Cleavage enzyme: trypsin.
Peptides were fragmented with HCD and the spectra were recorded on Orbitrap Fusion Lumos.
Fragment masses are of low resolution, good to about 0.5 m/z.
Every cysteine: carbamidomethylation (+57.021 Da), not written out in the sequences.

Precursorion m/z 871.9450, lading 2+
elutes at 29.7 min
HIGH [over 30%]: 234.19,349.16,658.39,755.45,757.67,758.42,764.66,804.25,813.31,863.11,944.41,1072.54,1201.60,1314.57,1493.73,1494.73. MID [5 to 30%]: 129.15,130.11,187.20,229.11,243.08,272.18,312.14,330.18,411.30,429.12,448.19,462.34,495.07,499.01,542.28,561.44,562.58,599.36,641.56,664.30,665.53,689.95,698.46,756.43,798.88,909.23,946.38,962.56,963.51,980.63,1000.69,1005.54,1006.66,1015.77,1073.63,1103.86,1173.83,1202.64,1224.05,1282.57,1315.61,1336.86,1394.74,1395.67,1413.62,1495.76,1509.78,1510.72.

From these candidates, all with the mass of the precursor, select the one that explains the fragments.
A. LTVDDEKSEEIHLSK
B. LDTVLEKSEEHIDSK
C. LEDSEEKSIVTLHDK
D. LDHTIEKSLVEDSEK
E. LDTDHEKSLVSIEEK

B, which is LDTVLEKSEEHIDSK.

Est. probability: 99%
Peak identities: [(863.11, "prec-H2O²⁺"), (755.45, "b13²⁺"), (944.41, "y8"), (349.16, "y3"), (1201.60, "y10"), (234.19, "y2"), (1072.54, "y9"), (1314.57, "y11"), (798.88, "b14²⁺"), (1315.61, "y11+i"), (462.34, "y4"), (411.30, "b4-H2O"), (429.12, "b4 or y7²⁺"), (599.36, "y5"), (330.18, "b3"), (1202.64, "y10+i"), (641.56, "b11²⁺"), (542.28, "b5"), (312.14, "b3-H2O"), (229.11, "b2"), (129.15, "y1-H2O"), (1073.63, "y9+i"), (1510.72, "b13+i"), (1394.74, "b12"), (1509.78, "b13"), (1413.62, "y12")]